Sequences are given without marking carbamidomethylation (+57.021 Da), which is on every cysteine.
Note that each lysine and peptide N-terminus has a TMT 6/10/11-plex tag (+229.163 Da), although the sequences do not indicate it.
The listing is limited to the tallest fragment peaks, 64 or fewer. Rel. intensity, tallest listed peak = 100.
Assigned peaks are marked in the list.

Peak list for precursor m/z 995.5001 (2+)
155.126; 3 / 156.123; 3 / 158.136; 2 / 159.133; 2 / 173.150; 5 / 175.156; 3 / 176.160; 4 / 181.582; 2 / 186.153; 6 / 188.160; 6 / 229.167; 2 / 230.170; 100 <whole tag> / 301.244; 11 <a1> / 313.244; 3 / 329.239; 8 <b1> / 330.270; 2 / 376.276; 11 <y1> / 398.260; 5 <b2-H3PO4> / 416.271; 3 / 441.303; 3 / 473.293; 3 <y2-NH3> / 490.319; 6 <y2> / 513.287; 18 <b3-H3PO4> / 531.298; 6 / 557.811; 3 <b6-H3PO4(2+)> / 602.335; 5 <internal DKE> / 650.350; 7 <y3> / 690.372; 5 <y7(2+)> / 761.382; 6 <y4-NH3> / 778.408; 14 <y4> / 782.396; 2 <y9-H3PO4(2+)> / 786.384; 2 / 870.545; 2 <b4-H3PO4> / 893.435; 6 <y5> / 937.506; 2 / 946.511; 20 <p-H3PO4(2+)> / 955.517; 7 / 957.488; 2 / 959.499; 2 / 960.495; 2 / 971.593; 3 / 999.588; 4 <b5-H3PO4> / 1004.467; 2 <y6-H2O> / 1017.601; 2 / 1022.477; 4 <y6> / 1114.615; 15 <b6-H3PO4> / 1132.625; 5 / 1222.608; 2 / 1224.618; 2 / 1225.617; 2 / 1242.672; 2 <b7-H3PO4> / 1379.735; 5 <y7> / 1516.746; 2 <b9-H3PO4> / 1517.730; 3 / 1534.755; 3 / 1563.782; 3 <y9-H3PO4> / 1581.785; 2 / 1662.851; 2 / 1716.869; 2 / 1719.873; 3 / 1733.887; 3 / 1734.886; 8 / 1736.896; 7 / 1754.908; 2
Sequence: VS(+79.97)DKEDQCNK
Est. probability: 0.99
Modified residues: phosphorylation on S2
Elemental formula: C71[13C]12H140N18[15N]3O30PS
Cleavages seen: 8 of 9
Source protein: ERCC1 nucleotide excision repair protein, putative (PF3D7_0203300, O96136)
Position in protein: 2-11
Taxon: Plasmodium falciparum
Residues the ladder does not order: S2-D3

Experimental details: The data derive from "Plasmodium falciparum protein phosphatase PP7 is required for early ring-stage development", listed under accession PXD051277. Sample species: Plasmodium falciparum 3D7. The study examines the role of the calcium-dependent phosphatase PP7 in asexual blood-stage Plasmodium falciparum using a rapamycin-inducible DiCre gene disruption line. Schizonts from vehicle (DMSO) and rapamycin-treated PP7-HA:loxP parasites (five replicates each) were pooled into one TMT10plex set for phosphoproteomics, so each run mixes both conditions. Sample conditions: strain: 3D7 DiCre PP7-HA:loxP; material: schizonts (saponin-lysed parasite pellet); medium: RPMI 1640 with Albumax II in human erythrocytes; extract: SMOAC phosphopeptide enrichment, basic reversed-phase fractionation; tmt channels: vehicle (DMSO) vs rapamycin-induced PP7 disruption, 5 each; fraction: fraction 4. Proteolytic enzyme: trypsin. Fragmentation was carried out by HCD, with Orbitrap Eclipse as the instrument.